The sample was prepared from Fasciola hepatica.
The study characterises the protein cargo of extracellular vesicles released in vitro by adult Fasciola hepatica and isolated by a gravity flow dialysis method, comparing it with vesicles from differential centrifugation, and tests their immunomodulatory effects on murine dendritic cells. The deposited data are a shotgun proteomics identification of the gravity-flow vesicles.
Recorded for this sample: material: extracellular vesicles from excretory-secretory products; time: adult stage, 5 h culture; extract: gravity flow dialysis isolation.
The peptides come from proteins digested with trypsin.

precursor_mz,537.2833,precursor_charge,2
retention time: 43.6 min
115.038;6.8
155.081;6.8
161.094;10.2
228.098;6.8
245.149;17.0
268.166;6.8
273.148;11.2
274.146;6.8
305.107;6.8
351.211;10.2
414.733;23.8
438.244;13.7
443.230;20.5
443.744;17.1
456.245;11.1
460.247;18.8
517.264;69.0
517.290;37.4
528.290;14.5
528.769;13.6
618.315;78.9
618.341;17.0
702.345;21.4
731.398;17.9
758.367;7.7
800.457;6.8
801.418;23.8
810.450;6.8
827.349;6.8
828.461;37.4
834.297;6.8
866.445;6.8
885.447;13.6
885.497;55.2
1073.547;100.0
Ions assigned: 460.247 (y4), 517.264 (y5), 618.315 (y6), 731.398 (y7), 828.461 (y8), 414.733 (y8(2+)), 456.245 (b5), 443.230 (y4-NH3), 810.450 (y8-H2O), 228.098 (b3-H2O), 161.094 (a2), 528.769 (prec-NH3(2+)), 1073.547 (prec), 155.081 (internal GP), 268.166 (internal GPL)
Top hit: STGPLTGGIDR
Posterior probability: 99%
Formula: C44H76N14O17; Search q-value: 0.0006; Source protein: Pcd6 interacting protein (D915_001963, A0A4E0S286); Position in protein: 1582-1592; Organism: Fasciola hepatica; Neutral mass: 1072.552 Da; Order not shown by the fragments: S1-G3, G8-R11